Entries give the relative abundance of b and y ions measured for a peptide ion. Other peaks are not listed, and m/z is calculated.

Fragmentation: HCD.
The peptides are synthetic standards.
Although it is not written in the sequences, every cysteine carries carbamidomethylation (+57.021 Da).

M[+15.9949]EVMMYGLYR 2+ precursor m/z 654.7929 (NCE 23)
175.119 8 y1+
277.085 51 b2+
338.182 16 y2+
376.154 67 b3+
507.194 24 b4+
508.288 41 y4+
638.235 19 b5+
671.351 57 y5+
801.298 7 b6+
802.392 68 y6+
933.432 100 y7+
1032.500 53 y8+
1161.543 10 y9+

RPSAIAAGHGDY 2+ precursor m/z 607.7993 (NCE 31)
182.081 7 y1+
254.161 1 b2+
297.108 2 y2+
334.198 2 b7++
354.130 2 y3+
362.709 1 b8++
412.230 1 b4+
431.238 42 b9++
459.749 34 b10++
491.188 14 y4+
517.262 100 b11++
525.314 8 b5+
548.210 7 y5+
596.352 11 b6+
619.247 5 y6+
667.389 14 b7+
690.284 4 y7+
724.410 55 b8+
861.469 7 b9+
1058.490 2 y11+

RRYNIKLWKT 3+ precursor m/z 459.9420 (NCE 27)
120.066 20 y1+
248.160 13 y2+
416.251 20 b6++
472.793 27 b7++
565.833 100 b8++
629.880 33 b9++

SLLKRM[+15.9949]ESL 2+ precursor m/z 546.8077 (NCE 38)
132.102 21 y1+
201.123 100 b2+
219.134 22 y2+
314.207 10 b3+
390.208 19 y6++
437.744 8 b7++
446.750 19 y7++
503.292 13 y8++
598.404 10 b5+
651.313 21 y5+
779.408 40 y6+
874.482 11 b7+
892.492 52 y7+

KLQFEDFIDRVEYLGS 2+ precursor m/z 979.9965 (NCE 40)
106.050 7 y1+
163.071 7 y2+
242.186 35 b2+
370.245 37 b3+
517.313 9 b4+
646.356 7 b5+
646.835 9 b10++
696.370 2 b11++
760.891 12 b12++
761.383 16 b6+
823.431 100 y7+
842.422 5 b13++
908.451 9 b7+
938.458 21 y8+
1051.542 21 y9+
1136.562 7 b9+
1198.610 67 y10+
1313.637 33 y11+
1442.680 19 y12+
1589.748 7 y13+

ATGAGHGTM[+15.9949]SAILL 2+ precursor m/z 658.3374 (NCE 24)
132.102 4 y1+
173.092 2 b2+
245.186 93 y2+
358.270 5 y3+
444.187 9 b10++
479.706 72 b11++
495.231 2 b6+
536.248 83 b12++
592.790 30 b13++
800.336 3 b9+
887.368 4 b10+
958.405 44 b11+
1071.489 100 b12+
1184.573 6 b13+

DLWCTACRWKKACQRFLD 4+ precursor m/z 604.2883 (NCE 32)
134.045 6 y1+
229.118 20 b2+
247.129 2 y2+
415.198 3 b3+
519.263 10 y8++
550.298 2 y4+
556.613 3 y12+++
580.292 6 y13+++
583.311 2 y9++
613.975 29 y14+++
667.319 100 y15+++
676.351 4 y10++
678.357 2 y5+
729.345 90 y16+++
754.401 1 y11++
834.417 3 y12++
838.388 4 y6+
869.935 7 y13++
909.425 10 y7+
920.459 15 y14++
1000.474 10 y15++
1037.520 4 y8+

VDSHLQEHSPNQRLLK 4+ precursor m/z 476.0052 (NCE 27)
147.113 15 y1+
187.144 3 y3++
215.103 9 b2+
364.881 2 y9+++
434.772 11 y7++
439.194 2 b4+
473.723 5 b8++
478.288 12 y8++
488.276 5 y12+++
510.247 3 b13+++
517.239 3 b9++
533.962 15 y13+++
546.817 6 y9++
547.941 3 b14+++
552.278 3 b5+
562.973 45 y14+++
585.636 9 b15+++
601.315 100 y15+++
611.339 6 y10++
675.368 8 y11++
731.910 12 y12++
868.536 6 y7+
955.568 2 y8+

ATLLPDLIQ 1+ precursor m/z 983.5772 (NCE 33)
147.076 15 y1+
260.160 20 y2+
286.176 31 b3+
373.245 6 y3+
399.260 20 b4+
585.324 100 y5+
611.340 23 b6+
698.408 10 y6+
724.424 17 b7+

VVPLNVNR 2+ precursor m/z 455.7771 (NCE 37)
175.119 37 y1+
199.144 12 b2+
289.162 7 y2+
356.709 18 y6++
388.230 13 y3+
502.273 100 y4+
615.357 79 y5+
712.410 85 y6+

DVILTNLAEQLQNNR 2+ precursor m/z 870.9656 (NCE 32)
175.119 9 y1+
215.103 64 b2+
289.162 11 y2+
328.187 83 b3+
403.205 26 y3+
441.271 16 b4+
531.263 35 y4+
542.318 8 b5+
543.289 1 y9++
644.347 27 y5+
656.361 6 b6+
769.445 18 b7+
772.406 35 y6+
840.483 3 b8+
901.449 55 y7+
972.486 100 y8+
1085.570 33 y9+
1097.584 1 b10+
1199.613 52 y10+
1300.660 67 y11+
1413.745 27 y12+
1526.828 3 y13+

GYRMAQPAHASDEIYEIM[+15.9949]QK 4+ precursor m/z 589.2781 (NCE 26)
147.113 2 y1+
268.149 2 y4++
275.171 3 y2+
414.202 14 y6++
422.207 8 y3+
506.743 3 b9++
535.291 21 y4+
542.261 4 b10++
579.271 1 b5+
585.777 3 b11++
643.291 13 b12++
664.333 26 y5+
707.329 5 b6+
707.812 100 b13++
764.354 53 b14++
827.397 28 y6+
845.886 8 b15++
875.419 2 b8+
910.407 4 b16++